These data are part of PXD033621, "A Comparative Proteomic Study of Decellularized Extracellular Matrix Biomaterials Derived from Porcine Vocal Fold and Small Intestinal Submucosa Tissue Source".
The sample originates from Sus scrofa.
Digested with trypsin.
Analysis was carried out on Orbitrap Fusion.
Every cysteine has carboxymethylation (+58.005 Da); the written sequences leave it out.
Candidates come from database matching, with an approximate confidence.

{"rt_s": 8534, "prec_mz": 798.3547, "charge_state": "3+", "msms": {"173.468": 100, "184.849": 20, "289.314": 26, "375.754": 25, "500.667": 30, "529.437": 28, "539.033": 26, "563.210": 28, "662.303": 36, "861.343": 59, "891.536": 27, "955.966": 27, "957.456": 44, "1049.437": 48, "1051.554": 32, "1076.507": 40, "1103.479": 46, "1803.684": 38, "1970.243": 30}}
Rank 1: YQQELEEEIQELYENFCK (60%); else other (40%)
Precursor neutral mass: 2392.042 Da
Peak assignments:
ion	m/z
y6	861.34
y8	1103.48
b5	662.30
b8	1049.44